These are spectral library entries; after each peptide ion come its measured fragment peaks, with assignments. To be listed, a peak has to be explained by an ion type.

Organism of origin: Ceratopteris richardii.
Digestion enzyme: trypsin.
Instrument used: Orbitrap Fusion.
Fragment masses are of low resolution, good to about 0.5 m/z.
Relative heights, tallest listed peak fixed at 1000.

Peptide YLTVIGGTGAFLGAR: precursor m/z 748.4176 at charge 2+
  [360.13, 86] b3-H2O+
  [459.16, 203] b4-H2O+
  [510.32, 85] y11++
  [572.28, 250] b5-H2O+
  [573.28, 99] b5-H2O+ 13C
  [590.23, 153] b5+
  [610.49, 108] y13++
  [691.44, 292] y7+
  [704.28, 89] b7+
  [739.17, 485] parent-H2O++
  [787.45, 139] b8-H2O+
  [849.46, 515] y9+
  [906.52, 1000] y10+
  [907.46, 411] y10+ 13C
  [1019.55, 311] y11+
  [1020.52, 247] y11+ 13C
  [1219.59, 127] y13+
Confidence in the match: 99%

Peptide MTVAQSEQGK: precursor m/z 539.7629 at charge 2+
  [314.11, 167] b3-H2O+ or y3-H2O+
  [331.92, 236] b3+ or y3+
  [461.03, 114] y4+
  [514.13, 119] b5-NH3+
  [530.76, 1000] parent-H2O++
  [676.13, 215] y6+
  [747.18, 385] y7+
  [846.26, 633] y8+
  [847.21, 321] y8+ 13C
Confidence in the match: 99%